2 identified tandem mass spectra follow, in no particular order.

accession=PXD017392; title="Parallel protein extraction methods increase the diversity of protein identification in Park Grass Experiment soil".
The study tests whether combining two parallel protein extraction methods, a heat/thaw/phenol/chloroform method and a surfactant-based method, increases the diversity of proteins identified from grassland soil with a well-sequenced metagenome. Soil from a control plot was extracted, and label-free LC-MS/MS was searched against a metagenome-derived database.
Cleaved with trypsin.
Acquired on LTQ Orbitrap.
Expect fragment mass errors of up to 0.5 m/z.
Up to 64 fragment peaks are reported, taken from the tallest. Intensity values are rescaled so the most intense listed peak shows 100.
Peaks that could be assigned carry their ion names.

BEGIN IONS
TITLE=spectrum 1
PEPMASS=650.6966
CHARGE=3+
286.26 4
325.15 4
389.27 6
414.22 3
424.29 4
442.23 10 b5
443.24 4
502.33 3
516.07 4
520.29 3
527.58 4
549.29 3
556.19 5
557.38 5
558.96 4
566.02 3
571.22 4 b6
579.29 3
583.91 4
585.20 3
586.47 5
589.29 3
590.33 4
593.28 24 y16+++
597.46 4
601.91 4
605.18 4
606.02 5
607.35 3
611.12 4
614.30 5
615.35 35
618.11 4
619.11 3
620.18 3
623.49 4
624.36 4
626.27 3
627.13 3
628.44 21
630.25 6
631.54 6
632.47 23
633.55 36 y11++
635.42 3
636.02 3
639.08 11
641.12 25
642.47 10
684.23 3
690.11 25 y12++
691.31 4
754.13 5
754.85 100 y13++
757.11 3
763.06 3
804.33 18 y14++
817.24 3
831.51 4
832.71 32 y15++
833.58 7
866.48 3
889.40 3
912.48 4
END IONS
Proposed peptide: GDLGVEIPAEEVPLVQKR isolated at M+1
Estimated probability: 90%
Other possibilities: -
PTMs: none | Formula: C86H145N23O28 | Backbone bonds with an ion: 6 of 17

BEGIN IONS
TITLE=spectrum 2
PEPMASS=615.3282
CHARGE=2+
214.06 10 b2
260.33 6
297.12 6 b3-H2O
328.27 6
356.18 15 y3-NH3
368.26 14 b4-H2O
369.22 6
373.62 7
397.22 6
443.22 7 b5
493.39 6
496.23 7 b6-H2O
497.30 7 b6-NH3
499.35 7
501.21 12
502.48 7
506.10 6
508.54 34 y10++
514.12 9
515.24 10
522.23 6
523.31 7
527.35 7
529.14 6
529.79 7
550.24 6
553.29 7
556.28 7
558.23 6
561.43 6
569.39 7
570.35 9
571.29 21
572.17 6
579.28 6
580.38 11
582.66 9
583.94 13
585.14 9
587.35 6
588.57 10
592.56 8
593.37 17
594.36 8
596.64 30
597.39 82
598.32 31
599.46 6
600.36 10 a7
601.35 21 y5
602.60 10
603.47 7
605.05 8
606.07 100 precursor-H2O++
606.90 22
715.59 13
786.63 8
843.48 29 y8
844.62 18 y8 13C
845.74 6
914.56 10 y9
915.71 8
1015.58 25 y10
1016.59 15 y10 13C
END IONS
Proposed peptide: NVTAGANPMVVR isolated at M+1
Estimated probability: 99%
Other possibilities: -
PTMs: none | Formula: C51H89N17O16S | Backbone bonds with an ion: 5 of 11